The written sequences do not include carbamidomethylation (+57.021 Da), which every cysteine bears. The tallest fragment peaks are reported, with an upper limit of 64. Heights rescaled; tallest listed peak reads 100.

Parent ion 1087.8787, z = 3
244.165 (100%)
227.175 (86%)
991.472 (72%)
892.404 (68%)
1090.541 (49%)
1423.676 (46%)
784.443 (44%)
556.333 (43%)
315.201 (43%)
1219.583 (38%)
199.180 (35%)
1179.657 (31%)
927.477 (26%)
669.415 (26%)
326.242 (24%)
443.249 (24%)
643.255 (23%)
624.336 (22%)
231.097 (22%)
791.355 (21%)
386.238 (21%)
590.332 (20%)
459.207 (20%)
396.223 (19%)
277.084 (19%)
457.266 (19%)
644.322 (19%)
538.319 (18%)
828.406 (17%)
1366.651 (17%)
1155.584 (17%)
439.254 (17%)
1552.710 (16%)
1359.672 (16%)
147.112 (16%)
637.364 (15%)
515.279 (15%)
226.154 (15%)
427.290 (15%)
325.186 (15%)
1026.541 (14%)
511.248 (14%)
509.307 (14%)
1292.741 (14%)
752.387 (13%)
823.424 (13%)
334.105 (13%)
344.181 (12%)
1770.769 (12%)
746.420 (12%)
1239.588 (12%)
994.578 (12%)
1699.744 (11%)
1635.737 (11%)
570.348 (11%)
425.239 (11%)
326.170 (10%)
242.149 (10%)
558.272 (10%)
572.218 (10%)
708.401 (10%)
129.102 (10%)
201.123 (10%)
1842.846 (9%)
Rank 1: ILVTEIDPINALQAAM[+15.9949]EGFEVVTM[+15.9949]EEAAPK
Confidence in the match: 99%
Mods: oxidation on M16 and oxidation on M24; Mass error: -1.6 ppm; Share of listed intensity explained: 85%; Cleavages seen: 24 of 29; Protein: Adenosylhomocysteinase (LOC116299112, A0A6P8I4X0); Residues: 242-271; Order not shown by the fragments: P8-I9, N10-A11, Q13-A15
Fragment assignments: 129.10 -> y1-H2O | 147.11 -> y1 | 199.18 -> a2 | 201.12 -> internal VT | 226.15 -> y2-H2O | 227.18 -> b2 | 231.10 -> internal TE | 242.15 -> internal LQ | 244.17 -> y2 | 277.08 -> internal M[+15.9949]E | 315.20 -> y3 | 325.19 -> internal PIN | 326.17 -> internal IDP | 326.24 -> b3 | 334.11 -> internal M[+15.9949]EG | 344.18 -> internal TEI | 386.24 -> y4 | 396.22 -> internal PINA | 427.29 -> b4 | 439.25 -> internal IDPI | 443.25 -> internal LVTE | 459.21 -> internal TEID | 509.31 -> internal PINAL | 515.28 -> y5 | 538.32 -> b5-H2O | 556.33 -> b5 | 637.36 -> internal PINALQ | 644.32 -> y6 | 669.42 -> b6 | 784.44 -> b7 | 791.36 -> y7 | 828.41 -> y8-CH4SO | 892.40 -> y8 | 927.48 -> y9-CH4SO | 991.47 -> y9 | 994.58 -> b9 | 1026.54 -> y10-CH4SO | 1090.54 -> y10 | 1155.58 -> y11-CH4SO | 1179.66 -> b11 | 1219.58 -> y11 | 1239.59 -> y23^2+ | 1292.74 -> b12 | 1359.67 -> y13-CH4SO | 1366.65 -> y12 | 1423.68 -> y13 | 1552.71 -> y14 | 1699.74 -> y15

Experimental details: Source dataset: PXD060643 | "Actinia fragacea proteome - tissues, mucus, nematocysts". The biological source of the sample is Actinia fragacea. Recorded for this sample: material: nematocysts; extract: SDT buffer protein extract, trypsin digest. Peptides were produced with trypsin as the protease. The instrument was Q Exactive HF.